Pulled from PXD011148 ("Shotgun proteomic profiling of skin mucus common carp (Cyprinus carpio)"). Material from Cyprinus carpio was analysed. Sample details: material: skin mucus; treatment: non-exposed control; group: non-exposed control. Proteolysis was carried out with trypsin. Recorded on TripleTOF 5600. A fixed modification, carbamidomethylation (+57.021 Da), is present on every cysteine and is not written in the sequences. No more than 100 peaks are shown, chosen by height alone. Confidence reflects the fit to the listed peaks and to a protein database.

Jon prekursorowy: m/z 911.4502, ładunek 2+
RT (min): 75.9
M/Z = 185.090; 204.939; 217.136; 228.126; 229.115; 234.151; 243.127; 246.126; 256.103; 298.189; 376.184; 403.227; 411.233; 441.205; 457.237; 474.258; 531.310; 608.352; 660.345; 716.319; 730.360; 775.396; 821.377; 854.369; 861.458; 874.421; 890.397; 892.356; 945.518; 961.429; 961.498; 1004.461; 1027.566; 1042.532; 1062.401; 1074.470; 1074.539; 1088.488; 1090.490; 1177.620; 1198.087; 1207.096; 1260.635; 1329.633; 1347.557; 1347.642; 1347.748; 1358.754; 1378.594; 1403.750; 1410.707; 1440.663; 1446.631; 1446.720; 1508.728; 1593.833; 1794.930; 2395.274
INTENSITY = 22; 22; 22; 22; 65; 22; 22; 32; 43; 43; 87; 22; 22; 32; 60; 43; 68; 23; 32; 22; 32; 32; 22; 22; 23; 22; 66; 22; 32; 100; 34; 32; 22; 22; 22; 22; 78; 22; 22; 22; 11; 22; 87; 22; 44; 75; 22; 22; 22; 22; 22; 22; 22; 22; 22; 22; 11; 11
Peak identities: 531.310 = y5, 660.345 = y6 +E, 775.396 = y7 +D, 890.397 = y8 +D, 961.429 = y9 +A, 1074.539 = y10 +L, 1260.635 = y11 +W, 1347.642 = y12 +S, 1446.720 = y13 +V, 229.115 = b2 +EV, 376.184 = b3 +F, 861.458 = b7, 1329.633 = y12-H2O, 457.237 = b4-H2O, 730.360 = b6-H2O
Sequence: EVFVSWLADDEPVTSK
Match confidence: 99%
Alternatives: none
PTMs: none; Formula: C83H124N18O28; Calculated monoisotopic mass: 1820.8832 Da; Share of listed intensity explained: 45%; Bond coverage: 10 of 15; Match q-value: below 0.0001; Measured neutral mass: 1820.886 Da